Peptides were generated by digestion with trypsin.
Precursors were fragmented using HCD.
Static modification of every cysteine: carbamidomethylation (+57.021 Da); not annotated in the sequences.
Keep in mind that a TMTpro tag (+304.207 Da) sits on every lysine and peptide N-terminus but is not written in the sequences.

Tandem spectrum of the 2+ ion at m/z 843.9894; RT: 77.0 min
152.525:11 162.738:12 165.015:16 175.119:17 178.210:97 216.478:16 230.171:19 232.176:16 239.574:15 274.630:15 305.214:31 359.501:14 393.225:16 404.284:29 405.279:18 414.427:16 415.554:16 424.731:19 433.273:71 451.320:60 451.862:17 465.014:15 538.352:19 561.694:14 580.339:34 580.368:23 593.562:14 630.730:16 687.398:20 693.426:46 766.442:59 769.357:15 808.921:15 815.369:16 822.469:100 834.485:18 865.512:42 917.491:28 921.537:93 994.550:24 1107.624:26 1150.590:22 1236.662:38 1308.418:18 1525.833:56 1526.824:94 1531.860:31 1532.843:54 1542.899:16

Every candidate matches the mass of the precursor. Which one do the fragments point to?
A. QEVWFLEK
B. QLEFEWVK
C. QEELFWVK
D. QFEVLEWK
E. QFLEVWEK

Candidate E.

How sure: very strong
Fragment matches: 305.214 -> intact tag, 405.279 -> a1, 433.273 -> b1, 451.320 -> y1, 580.339 -> b2, 580.368 -> y2, 693.426 -> b3, 766.442 -> y3, 822.469 -> b4, 865.512 -> y4, 921.537 -> b5, 994.550 -> y5, 1107.624 -> b6, 1236.662 -> b7